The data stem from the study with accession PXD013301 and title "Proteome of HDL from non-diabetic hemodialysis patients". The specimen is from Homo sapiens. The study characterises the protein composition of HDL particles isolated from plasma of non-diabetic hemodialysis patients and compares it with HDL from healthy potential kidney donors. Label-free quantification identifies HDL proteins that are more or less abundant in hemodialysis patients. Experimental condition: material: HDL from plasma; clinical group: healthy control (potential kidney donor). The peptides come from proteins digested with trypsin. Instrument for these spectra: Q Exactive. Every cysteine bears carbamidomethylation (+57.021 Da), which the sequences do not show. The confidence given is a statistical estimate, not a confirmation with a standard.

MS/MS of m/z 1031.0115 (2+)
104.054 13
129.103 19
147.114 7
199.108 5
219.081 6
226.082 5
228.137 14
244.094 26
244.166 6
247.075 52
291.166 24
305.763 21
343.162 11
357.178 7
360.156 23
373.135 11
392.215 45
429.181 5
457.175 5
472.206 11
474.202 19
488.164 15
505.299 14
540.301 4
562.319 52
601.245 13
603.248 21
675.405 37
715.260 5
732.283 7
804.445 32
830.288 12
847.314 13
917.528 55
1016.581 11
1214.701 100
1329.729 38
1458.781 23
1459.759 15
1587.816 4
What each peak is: 147.11 -> y1; 291.17 -> y3; 392.22 -> y4; 505.30 -> y5; 562.32 -> y6; 675.41 -> y7; 804.45 -> y8; 917.53 -> y9; 1214.70 -> y12; 1329.73 -> y13; 1458.78 -> y14; 1587.82 -> y15; 247.08 -> b2; 360.16 -> b3; 474.20 -> b4; 603.25 -> b5; 732.28 -> b6; 847.31 -> b7; 129.10 -> y1-H2O; 457.18 -> b4-NH3; 715.26 -> b6-NH3; 830.29 -> b7-NH3; 219.08 -> a2; 199.11 -> internal PT; 226.08 -> internal NE-H2O; 244.09 -> internal NE; 343.16 -> internal DLN; 357.18 -> internal LNE; 373.14 -> internal NEE; 472.21 -> internal DLNE; 488.16 -> internal NEED; 540.30 -> internal PTVLE; 104.05 -> imm(M)
Top candidate: MDLNEEDPTVLELGITGSK
Certainty: very high
Explained intensity: 90%
Termini: one end was not made by the enzyme